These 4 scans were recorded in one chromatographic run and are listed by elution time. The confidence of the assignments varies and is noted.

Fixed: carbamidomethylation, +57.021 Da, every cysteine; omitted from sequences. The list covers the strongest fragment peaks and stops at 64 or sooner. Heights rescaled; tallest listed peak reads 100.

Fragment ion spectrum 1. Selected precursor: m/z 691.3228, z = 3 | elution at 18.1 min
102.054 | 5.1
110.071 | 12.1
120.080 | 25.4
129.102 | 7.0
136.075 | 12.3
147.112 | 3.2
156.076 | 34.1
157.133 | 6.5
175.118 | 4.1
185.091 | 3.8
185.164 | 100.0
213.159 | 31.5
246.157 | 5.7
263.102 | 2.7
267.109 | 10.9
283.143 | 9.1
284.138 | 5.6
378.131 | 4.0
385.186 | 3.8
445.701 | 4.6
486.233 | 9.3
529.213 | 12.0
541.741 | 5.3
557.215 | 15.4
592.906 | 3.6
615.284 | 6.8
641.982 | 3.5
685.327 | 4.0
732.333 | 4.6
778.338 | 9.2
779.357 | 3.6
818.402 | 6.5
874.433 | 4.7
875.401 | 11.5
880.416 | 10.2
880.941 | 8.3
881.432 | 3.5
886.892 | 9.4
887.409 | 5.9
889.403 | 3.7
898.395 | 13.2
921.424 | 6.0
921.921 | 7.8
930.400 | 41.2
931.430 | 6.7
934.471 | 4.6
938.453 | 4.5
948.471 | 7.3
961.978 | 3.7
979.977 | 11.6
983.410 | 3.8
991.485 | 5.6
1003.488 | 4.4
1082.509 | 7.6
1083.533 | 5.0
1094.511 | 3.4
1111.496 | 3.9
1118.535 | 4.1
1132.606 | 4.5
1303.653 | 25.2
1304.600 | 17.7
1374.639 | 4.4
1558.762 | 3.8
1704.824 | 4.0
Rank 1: LVSGM[+15.9949]QHPGSAGGVYETTQH
How sure: good
Also possible: none found
Observed mass: 2070.947 Da
Order not shown by the fragments: L1-V2, G4-V14
Labelled peaks:
- 102.054: imm(E)
- 110.071: imm(H)
- 136.075: imm(Y)
- 156.076: y1
- 185.164: a2
- 213.159: b2
- 267.109: y2-NH3
- 284.138: y2
- 385.186: y3
- 486.233: y4
- 615.284: y5
- 685.327: prec-H2O(3+)
- 778.338: y6
- 886.892: y17(2+)
- 930.400: y18(2+)

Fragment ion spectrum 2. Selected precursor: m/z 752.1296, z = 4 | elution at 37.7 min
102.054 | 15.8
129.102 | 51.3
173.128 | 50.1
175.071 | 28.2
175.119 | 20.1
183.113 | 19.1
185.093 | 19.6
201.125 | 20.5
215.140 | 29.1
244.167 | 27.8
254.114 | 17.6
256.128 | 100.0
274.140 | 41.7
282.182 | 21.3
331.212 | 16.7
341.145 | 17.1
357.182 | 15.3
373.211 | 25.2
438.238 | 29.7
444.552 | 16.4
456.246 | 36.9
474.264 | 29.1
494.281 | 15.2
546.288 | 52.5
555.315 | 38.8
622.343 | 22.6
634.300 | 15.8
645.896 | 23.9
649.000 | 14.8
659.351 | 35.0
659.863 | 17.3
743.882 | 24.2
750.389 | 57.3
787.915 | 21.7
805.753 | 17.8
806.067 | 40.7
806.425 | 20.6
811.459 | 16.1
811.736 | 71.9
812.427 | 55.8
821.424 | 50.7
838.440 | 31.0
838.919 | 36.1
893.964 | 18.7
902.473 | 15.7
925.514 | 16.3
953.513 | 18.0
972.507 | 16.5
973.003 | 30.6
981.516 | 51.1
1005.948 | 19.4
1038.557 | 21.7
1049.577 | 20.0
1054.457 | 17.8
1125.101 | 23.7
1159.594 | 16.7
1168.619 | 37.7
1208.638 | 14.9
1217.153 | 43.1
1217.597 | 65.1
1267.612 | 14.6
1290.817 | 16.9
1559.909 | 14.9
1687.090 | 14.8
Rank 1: SSVVTVPSSSLGTQTYICNVNHKPSNTK
How sure: tentative
Also possible: none found
Observed mass: 3004.489 Da
Labelled peaks:
- 129.102: y1-H2O
- 175.071: b2
- 256.128: b3-H2O
- 274.140: b3
- 373.211: b4
- 456.246: b5-H2O
- 474.264: b5
- 546.288: y5
- 555.315: b6-H2O
- 811.736: y22(3+)

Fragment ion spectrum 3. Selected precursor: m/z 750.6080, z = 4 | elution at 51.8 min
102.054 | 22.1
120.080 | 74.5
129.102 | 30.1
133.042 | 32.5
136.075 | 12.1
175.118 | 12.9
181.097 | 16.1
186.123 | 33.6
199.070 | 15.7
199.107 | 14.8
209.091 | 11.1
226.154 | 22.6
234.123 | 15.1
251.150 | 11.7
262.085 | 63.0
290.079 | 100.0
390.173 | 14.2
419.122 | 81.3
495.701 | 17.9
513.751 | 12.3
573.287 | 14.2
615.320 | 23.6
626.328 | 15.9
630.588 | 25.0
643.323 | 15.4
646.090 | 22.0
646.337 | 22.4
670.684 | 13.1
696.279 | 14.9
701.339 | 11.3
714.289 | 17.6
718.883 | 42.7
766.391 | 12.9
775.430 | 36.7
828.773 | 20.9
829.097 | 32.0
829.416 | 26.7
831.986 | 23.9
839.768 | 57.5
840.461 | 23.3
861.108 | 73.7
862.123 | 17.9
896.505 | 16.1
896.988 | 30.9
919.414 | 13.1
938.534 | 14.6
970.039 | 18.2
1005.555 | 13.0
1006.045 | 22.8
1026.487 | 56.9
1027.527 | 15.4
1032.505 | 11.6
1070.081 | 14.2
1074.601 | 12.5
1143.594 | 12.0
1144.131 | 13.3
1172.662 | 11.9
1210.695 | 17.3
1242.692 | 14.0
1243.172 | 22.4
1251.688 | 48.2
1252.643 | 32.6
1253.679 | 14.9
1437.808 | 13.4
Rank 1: CEEPPTFEAM[+15.9949]ELIGKPKPYYEIGER
How sure: good
Also possible: none found
Observed mass: 2998.403 Da
Order not shown by the fragments: C1-E2, P4-T6, F7-E8, A9-L12, G14-K15, P16-K17, P18-I22, G23-E24
Labelled peaks:
- 102.054: imm(E)
- 120.080: imm(F)
- 133.042: a1
- 136.075: imm(Y)
- 175.118: y1
- 181.097: y3(2+)
- 186.123: internal GK
- 199.107: internal PT
- 226.154: internal KP
- 262.085: a2
- 290.079: b2
- 390.173: internal M[+15.9949]EL
- 419.122: b3
- 513.751: y8(2+)
- 626.328: y10(2+)
- 670.684: y17(3+)
- 696.279: b6-H2O
- 714.289: b6
- 718.883: y12(2+)
- 775.430: y13(2+)
- 861.108: y22(3+)
- 1026.487: y8
- 1143.594: y19(2+)

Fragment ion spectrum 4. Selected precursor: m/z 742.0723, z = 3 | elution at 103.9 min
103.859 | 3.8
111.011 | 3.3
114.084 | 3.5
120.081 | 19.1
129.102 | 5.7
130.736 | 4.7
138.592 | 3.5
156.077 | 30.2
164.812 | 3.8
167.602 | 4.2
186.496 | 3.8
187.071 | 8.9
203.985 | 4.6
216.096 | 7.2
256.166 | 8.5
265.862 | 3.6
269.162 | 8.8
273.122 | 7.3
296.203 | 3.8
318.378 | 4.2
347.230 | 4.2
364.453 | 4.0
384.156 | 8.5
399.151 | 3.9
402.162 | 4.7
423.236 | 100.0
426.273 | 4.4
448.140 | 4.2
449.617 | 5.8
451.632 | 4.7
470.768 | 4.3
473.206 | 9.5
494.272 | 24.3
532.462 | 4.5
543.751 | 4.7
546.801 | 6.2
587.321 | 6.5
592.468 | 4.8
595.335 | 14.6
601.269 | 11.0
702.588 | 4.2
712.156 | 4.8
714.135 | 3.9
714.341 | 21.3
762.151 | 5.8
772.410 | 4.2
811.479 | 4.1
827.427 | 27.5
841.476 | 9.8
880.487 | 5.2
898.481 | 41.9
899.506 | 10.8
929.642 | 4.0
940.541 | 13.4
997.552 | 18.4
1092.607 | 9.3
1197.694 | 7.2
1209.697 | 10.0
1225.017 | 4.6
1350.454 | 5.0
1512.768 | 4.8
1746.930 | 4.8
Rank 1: ADSQAQLLLSTVVGVFTAPGLH
How sure: firm
Also possible: none found
Observed mass: 2223.195 Da
Order not shown by the fragments: A1-D2, S3-Q4, L9-V12, G14-T17, P19-G20
Labelled peaks:
- 120.081: imm(F)
- 156.077: y1
- 187.071: b2
- 216.096: internal SQ
- 256.166: internal VVG
- 269.162: y2
- 384.156: b4-H2O
- 402.162: b4
- 423.236: y4
- 426.273: internal AQLL
- 473.206: b5
- 494.272: y5
- 601.269: b6
- 714.341: b7
- 827.427: b8
- 898.481: y9
- 997.552: y10

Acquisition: Organism of origin: Homo sapiens. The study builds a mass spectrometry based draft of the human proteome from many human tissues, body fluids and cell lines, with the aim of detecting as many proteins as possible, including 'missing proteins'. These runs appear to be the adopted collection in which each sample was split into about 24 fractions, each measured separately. The peptide ions were fragmented by HCD.